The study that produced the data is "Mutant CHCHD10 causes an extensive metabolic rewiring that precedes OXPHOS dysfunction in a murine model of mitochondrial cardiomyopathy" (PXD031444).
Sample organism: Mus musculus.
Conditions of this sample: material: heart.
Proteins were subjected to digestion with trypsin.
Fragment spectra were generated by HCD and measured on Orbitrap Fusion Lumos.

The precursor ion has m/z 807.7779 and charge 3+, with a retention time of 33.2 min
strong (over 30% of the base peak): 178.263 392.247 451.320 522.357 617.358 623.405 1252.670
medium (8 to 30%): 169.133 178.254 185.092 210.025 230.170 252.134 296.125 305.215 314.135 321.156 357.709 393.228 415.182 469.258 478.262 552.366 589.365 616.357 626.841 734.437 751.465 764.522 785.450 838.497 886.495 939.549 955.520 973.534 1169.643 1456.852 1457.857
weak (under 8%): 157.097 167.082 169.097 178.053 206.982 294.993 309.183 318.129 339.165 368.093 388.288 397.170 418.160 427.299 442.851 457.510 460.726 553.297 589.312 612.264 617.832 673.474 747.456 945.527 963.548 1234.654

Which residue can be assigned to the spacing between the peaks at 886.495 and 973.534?
Observed difference: 87.039. Matching residue: serine (S). Residue mass: 87.032.

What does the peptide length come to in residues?
18 amino acid residues.

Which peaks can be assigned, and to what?
y1	451.32
y2	522.36
y3	623.41
y4	751.47
y5	838.50
y6	939.55
y9	1252.67
y9²⁺	626.84
b1	392.25
b3	617.36
b5	785.45
b6	886.50
b7	973.53
b9	1169.64
y4-NH3	734.44
y9-H2O	1234.65
y9-H2O²⁺	617.83
b7-H2O	955.52
a3	589.37
a7	945.53
internal-SP-CO	157.10
internal-SP-H2O	167.08
internal-PA	169.10
internal-SP	185.09
internal-PSE-H2O	296.13
internal-PSE	314.14
internal-SET	318.13
internal-PSET	415.18
internal-PATSPV	553.30
tag ion	305.22

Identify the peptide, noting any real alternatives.
(tmtpro)-SPQPATSPVPSETSQTAK(tmtpro)
Est. probability: 99%